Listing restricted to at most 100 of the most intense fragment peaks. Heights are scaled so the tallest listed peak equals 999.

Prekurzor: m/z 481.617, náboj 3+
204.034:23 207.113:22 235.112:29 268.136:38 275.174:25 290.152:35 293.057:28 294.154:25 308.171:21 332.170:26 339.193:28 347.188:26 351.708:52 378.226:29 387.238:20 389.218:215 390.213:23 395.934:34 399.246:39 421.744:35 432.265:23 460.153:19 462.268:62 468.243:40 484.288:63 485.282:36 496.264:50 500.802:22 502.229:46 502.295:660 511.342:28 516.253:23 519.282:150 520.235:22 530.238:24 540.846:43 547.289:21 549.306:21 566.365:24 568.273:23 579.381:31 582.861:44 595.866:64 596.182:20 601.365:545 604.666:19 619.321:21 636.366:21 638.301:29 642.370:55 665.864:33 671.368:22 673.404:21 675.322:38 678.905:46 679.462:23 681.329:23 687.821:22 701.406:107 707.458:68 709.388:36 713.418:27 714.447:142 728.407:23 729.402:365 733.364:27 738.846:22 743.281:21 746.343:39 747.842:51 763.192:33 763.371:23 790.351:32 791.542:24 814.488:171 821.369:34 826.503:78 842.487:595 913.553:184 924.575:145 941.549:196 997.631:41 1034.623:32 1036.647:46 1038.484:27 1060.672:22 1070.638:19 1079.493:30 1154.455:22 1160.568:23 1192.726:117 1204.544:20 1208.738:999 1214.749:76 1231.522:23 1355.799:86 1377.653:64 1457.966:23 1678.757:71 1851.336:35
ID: SFQRPLLVLVDR
Assignment confidence: 0.99
Formula: C66H111N19O17 | Theoretical neutral mass: 1441.8405 Da | Bond coverage: 8 of 11 | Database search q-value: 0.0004 | Organism: Homo sapiens | Termini: one end was not made by the enzyme | Stretches of unproven order: P5-L6, V10-R12
Explained peaks: a2 at 207.113, y3 at 389.218, b7++ at 421.744, b8-H2O++ at 462.268, y4-H2O at 484.288, b4-NH3 at 502.229, y4 at 502.295, y9++ at 540.846, y10-H2O++ at 595.866, y5 at 601.365, a6 at 701.406, y6 at 714.447, b6 at 729.402, a7 at 814.488, b7 at 842.487, a8 at 913.553, y8 at 924.575, b8 at 941.549, y10 at 1208.738, y11 at 1355.799

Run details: Species of origin: Homo sapiens. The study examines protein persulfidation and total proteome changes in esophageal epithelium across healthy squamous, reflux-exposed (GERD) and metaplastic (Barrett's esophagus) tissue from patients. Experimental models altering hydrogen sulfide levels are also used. Recorded for this sample: material: esophageal biopsy. Cleavage enzyme: trypsin. Mass spectrometer used: timsTOF Pro 2.